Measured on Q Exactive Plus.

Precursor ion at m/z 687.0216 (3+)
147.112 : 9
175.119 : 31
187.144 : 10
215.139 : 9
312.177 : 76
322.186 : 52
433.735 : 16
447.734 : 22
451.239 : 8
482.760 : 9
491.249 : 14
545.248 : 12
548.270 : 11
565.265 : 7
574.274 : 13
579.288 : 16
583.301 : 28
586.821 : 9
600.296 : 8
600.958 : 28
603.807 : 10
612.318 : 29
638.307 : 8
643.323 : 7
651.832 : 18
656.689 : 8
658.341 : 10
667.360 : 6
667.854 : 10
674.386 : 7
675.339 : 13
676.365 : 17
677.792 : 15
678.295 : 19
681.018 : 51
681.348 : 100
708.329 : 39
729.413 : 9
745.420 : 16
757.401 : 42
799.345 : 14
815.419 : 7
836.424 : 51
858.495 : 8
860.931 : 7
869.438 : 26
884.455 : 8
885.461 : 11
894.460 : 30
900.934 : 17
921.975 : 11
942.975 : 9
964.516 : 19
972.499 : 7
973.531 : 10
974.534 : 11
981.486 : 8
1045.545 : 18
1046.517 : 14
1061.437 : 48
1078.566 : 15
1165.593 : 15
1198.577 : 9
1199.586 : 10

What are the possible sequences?
* LC(cam)RDLVHSNKKEQEFR (99%)

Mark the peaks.
- 681.348: precursor-17^3+
- 322.186: y2
- 681.018: precursor-18^3+
- 836.424: y6
- 757.401: b6
- 708.329: y5
- 175.119: y1
- 894.460: b7
- 612.318: b10^2+
- 583.301: y9^2+
- 869.438: b14^2+
- 447.734: b7^2+
- 964.516: y7
- 651.832: y10^2+
- 676.365: b11^2+
- 579.288: y4
- 1165.593: y9
- 1078.566: y8
- 491.249: b8^2+
- 545.248: b4
- 548.270: b9^2+
- 603.807: b10-17^2+
- 667.854: b11-17^2+
- 729.413: a6
- 942.975: b15^2+
- 482.760: y7^2+
- 981.486: b8
- 815.419: y13^2+
- 860.931: b14-17^2+
- 643.323: y10-17^2+
- 667.360: b11-18^2+

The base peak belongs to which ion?
For m/z 681.348, the assignment is precursor-17^3+: the whole peptide after loss of ammonia.

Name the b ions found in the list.
b4, b6, b7, b8, b9, b10, b11, b14 and b15.

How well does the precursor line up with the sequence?
The theoretical value, m/z 687.0216, yields a relative error of 0.0 ppm.